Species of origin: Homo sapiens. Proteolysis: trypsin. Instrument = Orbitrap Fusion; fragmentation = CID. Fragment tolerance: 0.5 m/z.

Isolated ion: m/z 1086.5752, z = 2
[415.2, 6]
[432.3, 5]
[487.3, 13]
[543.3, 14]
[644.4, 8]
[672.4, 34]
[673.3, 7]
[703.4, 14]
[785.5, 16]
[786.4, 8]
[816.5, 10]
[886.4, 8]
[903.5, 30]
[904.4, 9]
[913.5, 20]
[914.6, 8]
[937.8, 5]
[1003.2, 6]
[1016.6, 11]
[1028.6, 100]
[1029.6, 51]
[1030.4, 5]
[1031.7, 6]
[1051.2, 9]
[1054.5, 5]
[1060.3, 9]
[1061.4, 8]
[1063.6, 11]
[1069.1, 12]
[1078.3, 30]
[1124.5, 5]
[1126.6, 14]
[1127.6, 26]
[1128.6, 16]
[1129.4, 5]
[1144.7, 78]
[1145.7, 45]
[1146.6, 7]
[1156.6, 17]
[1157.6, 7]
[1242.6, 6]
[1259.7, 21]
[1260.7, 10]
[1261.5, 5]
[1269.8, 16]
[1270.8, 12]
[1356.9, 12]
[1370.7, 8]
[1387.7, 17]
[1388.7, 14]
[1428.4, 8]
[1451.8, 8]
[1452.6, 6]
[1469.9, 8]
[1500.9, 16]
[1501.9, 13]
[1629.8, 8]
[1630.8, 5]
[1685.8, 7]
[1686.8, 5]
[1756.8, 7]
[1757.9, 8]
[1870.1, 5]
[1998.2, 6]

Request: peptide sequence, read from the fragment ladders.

The precursor, m/z 1086.5752 with charge state 2+, has neutral mass 2171.136 Da.

The y-ion series, read from the C-terminus, with a start of 19.018 (water plus a proton):
y? 487.3: +468.3 = an unread stretch
y? 703.4: +216.1 = perhaps D + T, or E + S (order unknown)
y? 816.5: +113.1 = L/I
y? 903.5: +87.0 = S
y? 1016.6: +113.1 = L/I
y? 1144.7: +128.1 = Q
y? 1259.7: +115.0 = D
y? 1387.7: +128.0 = Q
y? 1500.9: +113.2 = L/I
y? 1629.8: +128.9 = E
What is left from the last y ion to MH+: 542.3 = an unread stretch

From the N-terminus, the b series, with one proton (1.007) as its origin:
b2 415.2: +414.2 = perhaps A + N, or G + Q, after taking off the terminal +229.16 (order unknown)
b3 543.3: +128.1 = Q
b4 672.4: +129.1 = E
b5 785.5: +113.1 = L/I
b6 913.5: +128.0 = Q
b7 1028.6: +115.1 = D
b8 1156.6: +128.0 = Q
b9 1269.8: +113.2 = L/I
b10 1356.9: +87.1 = S
b11 1469.9: +113.0 = L/I
b13 1685.8: +215.9 = perhaps D + T, or E + S (order unknown)
b14 1756.8: +71.0 = A
b15 1870.1: +113.3 = L/I
b16 1998.2: +128.1 = Q
MH+ less water exceeds the last b ion by 155.9, corresponding to R

Partial sequence: (414.2 Da)QELQDQLSL(215.9 Da)ALQR. I and L are not distinguished.

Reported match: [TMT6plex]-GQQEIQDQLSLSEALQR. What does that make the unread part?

414.2 = [TMT6plex]-GQ (calculated 414.243)
215.9 = SE (calculated 216.075)
Whole peptide: calculated 2171.139 Da, measured 2171.136.

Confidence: almost certain, 99%
Fragment matches:
415.2  b2
487.3  y4
543.3  b3
644.4  a4
672.4  b4
673.3  b4 M+1
703.4  y6
785.5  b5
786.4  b5 M+1
816.5  y7
886.4  y8-NH3
903.5  y8
904.4  y8 M+1
913.5  b6
914.6  b6 M+1
1016.6  y9
1028.6  b7
1029.6  b7 M+1
1126.6  y10-H2O
1127.6  y10-NH3
1128.6  y10-NH3 M+1
1144.7  y10
1145.7  y10 M+1
1156.6  b8
1157.6  b8 M+1
1242.6  y11-NH3
1259.7  y11
1260.7  y11 M+1
1269.8  b9
1270.8  b9 M+1
1356.9  b10
1370.7  y12-NH3
1387.7  y12
1388.7  y12 M+1
1451.8  b11-H2O
1452.6  b11-H2O M+1
1469.9  b11
1500.9  y13
1501.9  y13 M+1
1629.8  y14
1630.8  y14 M+1
1685.8  b13
1686.8  b13 M+1
1756.8  b14
1870.1  b15
1998.2  b16